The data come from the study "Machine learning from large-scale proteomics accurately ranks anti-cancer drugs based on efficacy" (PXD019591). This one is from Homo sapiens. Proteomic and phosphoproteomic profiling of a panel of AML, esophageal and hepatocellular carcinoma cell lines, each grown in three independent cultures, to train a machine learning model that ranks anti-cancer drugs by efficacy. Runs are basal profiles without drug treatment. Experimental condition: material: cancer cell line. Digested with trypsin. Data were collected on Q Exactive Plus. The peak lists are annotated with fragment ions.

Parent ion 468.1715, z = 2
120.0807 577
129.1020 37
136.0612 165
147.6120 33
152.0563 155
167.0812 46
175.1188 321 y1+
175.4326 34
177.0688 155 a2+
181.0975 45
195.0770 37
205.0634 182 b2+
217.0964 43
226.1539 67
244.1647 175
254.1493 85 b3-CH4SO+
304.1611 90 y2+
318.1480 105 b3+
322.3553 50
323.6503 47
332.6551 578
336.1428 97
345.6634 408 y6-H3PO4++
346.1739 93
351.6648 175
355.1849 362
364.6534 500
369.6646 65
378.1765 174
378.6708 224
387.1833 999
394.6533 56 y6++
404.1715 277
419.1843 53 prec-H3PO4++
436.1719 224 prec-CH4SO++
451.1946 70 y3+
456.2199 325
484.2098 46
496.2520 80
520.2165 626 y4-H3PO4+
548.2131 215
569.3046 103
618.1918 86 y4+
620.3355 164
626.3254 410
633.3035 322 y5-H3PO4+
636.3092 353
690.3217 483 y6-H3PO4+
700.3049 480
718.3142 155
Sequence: M(+15.99)GLS(+79.97)M(+15.99)ER
Match confidence: confident
Chemical formula: C32H59N10O16PS2
Precursor error: -0.5 ppm
Explained intensity: 31%
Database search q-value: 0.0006
Protein: Heterogeneous nuclear ribonucleoprotein M (HNRNPM, P52272)
Location: 525-531
Protein's organism: Homo sapiens
Precursor neutral mass: 934.328 Da
Residues whose order the peaks leave open: none